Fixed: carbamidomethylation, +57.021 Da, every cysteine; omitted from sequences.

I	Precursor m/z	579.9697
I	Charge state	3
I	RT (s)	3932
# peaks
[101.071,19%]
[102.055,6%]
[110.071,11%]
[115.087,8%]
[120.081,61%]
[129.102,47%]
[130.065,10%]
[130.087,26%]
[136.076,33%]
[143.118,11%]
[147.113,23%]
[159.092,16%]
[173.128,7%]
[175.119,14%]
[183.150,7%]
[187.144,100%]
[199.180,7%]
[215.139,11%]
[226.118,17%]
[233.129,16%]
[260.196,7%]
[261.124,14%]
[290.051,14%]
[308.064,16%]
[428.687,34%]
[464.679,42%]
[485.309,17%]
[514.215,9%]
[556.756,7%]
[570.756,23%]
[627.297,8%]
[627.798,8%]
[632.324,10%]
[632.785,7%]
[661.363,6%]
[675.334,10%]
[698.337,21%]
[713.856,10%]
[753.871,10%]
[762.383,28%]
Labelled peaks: y(1) +K at 147.11 | y(2) +I at 260.20 | y(4) +PQ at 485.31 | y(10)(2+) at 632.32 | y(11)(2+) +Y at 713.86 | y(12)(2+) +P at 762.38 | b(2) +TL at 215.14 | y(1)-18 at 129.10 | y(1)-17 at 130.09 | y(12)-17(2+) at 753.87 | a(2) at 187.14 | imm(Q) at 101.07 | imm(Y) at 136.08 | imm(W) at 159.09
Candidates, best first:
- TLPYWNEVIVPQIK plus a calcium ion in place of two protons (+37.947 Da), site not determined [40%]

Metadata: Digest: trypsin. The measurements used Q Exactive Plus as the mass spectrometer and HCD for fragmentation.